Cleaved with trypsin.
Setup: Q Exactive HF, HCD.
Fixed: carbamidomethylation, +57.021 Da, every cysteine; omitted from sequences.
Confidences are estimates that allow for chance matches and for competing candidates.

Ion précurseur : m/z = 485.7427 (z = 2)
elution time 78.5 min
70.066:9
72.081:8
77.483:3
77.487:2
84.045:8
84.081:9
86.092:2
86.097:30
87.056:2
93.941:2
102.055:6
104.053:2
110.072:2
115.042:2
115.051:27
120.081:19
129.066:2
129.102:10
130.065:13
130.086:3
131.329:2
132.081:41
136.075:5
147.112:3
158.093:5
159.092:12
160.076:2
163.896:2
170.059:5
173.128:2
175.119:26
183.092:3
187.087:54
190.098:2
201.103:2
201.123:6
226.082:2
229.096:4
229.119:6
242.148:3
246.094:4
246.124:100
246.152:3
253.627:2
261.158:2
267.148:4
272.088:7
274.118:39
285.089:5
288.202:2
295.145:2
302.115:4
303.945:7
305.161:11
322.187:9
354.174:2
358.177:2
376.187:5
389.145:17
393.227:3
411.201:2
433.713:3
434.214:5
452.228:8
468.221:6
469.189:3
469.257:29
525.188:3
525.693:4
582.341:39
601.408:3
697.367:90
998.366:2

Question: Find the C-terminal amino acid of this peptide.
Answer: Arginine, i.e. R.

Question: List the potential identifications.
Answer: SWDIFFR
How sure: confident, 99%

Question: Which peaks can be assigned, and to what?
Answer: immonium L/I 86.097; immonium F 120.081; y1-NH3 158.093; immonium W 159.092; y1 175.119; internal-DI-CO 201.123; internal-DI 229.119; a2 246.124; internal-IF 261.158; internal-FF-CO 267.148; b2 274.118; internal-FF 295.145; internal-WD 302.115; y2-NH3 305.161; y2 322.187; internal-DIF 376.187; b3 389.145; y6-NH3 2+ 433.713; y3-NH3 452.228; y3 469.257; y4 582.341; y5 697.367

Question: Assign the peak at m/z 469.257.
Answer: At m/z 469.257: y3, corresponding to the last 3 residues (FFR), charge 1+.

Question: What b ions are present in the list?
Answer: b2 and b3.